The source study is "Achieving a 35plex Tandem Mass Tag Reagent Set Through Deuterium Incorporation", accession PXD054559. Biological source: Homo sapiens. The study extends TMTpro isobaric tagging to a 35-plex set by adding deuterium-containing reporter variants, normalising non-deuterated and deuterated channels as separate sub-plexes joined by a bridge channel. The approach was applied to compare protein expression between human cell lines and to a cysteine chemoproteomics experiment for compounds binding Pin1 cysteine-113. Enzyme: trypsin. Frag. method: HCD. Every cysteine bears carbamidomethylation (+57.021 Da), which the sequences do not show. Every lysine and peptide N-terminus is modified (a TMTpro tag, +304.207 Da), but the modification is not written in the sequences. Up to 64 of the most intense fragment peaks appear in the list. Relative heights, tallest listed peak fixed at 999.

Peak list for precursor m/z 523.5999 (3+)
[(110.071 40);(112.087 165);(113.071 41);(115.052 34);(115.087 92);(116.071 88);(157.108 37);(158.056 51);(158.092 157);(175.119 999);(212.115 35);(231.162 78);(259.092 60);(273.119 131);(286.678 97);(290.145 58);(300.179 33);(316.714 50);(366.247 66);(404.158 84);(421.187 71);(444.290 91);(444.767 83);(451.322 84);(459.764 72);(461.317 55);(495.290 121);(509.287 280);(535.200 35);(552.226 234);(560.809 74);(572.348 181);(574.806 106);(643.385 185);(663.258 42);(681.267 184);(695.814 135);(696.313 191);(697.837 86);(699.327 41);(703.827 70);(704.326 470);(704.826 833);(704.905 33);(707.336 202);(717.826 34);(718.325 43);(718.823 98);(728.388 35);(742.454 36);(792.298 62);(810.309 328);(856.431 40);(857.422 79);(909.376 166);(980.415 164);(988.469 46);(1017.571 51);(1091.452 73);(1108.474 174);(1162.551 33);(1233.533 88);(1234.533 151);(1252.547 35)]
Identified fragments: 112.087 imm. R-NH3 | 157.108 y1-H2O | 158.092 y1-NH3 | 175.119 y1 | 231.162 b1²⁺ | 259.092 EE internal | 273.119 y2-NH3 | 286.678 b2-NH3²⁺ | 290.145 y2 | 404.158 y3-NH3 | 421.187 y3 | 444.767 b5²⁺ | 461.317 b1 | 509.287 b6²⁺ | 535.200 y4-NH3 | 552.226 y4 | 572.348 b2-NH3 | 574.806 b7²⁺ | 643.385 b3-NH3 | 663.258 y5-H2O | 681.267 y5 | 697.837 b9²⁺ | 742.454 b4-NH3 | 792.298 y6-H2O | 810.309 y6 | 909.376 y7 | 980.415 y8 | 1017.571 b6 | 1091.452 y9-NH3 | 1108.474 y9
Rank 1: RQAVEEMMDR [99%]
Modifications: only the fixed ones
Matched intensity: 55%
Bond coverage: 9 of 9
Taxon: Homo sapiens